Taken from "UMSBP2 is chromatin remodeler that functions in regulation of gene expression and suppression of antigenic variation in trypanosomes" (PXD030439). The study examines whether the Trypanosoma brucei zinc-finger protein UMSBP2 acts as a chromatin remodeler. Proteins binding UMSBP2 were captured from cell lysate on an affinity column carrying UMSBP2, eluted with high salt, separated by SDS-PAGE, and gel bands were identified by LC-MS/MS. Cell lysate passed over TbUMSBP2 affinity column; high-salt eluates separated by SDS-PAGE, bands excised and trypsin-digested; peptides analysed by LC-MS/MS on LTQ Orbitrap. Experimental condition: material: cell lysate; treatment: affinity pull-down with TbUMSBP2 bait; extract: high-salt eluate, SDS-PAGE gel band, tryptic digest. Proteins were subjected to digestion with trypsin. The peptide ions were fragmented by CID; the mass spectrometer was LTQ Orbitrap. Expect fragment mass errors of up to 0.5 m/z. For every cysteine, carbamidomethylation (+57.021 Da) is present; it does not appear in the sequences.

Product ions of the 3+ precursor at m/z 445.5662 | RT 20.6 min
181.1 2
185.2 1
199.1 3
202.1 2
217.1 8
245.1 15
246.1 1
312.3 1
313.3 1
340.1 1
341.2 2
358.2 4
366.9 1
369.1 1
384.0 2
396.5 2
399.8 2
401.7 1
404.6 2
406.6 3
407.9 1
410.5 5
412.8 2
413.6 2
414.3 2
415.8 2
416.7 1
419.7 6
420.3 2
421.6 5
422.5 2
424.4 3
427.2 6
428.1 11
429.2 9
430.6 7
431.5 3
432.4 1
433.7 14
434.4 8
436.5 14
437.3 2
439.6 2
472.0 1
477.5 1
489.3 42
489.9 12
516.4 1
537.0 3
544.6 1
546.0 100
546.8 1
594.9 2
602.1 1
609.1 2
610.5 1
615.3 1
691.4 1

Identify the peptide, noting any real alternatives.
* DELSASTDKLQK (high, 99%)

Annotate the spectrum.
y9^2 = 489.3; y10^2 +L = 546.0; b2 +DE = 245.1; b3 +L = 358.2; b4-18 = 427.2; a2 = 217.1